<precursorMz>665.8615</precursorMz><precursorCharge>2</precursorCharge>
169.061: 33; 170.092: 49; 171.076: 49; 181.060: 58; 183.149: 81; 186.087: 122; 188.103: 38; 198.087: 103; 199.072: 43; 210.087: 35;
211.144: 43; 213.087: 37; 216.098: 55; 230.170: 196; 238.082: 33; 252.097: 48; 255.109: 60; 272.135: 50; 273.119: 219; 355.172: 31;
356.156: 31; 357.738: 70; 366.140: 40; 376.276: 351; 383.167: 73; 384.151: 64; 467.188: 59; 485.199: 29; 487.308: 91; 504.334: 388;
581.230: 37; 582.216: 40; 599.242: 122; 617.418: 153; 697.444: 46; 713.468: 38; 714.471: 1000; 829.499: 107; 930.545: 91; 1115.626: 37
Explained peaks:
- y4, 714.471
- y2, 504.334
- y1, 376.276
- b3, 273.119
- cleaved tag, 230.170
- y3, 617.418
- int(GQ), 186.087
- b6-H2O, 599.242
- y5, 829.499
- b2-H2O, 198.087
- y6, 930.545
- y2-NH3, 487.308
- int(PL-CO), 183.149
- b4-H2O, 383.167
- b4-NH3, 384.151
- b3-H2O, 255.109
- b2, 216.098
- y4-NH3, 697.444
- b2-NH3, 199.072
- int(PL), 211.144
- a2, 188.103
- y8, 1115.626
- int(DP), 213.087
- b5-NH3, 485.199
Best candidate: QSGQTDPLQK(+229.16), very strong
Calculated monoisotopic mass: 1329.7091 Da | Mass error: -0.5 ppm | Explained intensity: 84% | Bond coverage: 8 of 9 | From protein: Ras GTPase-activating-like protein IQGAP1 (IQGAP1, P46940) | Position in protein: 359-368 | Observed mass: 1329.708 Da

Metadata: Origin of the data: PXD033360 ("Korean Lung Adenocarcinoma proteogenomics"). The sample was prepared from Homo sapiens. Sample details: material: lung tissue; clinical group: never-smoker lung adenocarcinoma without EGFR or ALK alteration; extract: tryptic peptides, high-pH reversed-phase fraction, global proteome; fraction: 15. The protease here was trypsin. Instrument: Q Exactive, HCD.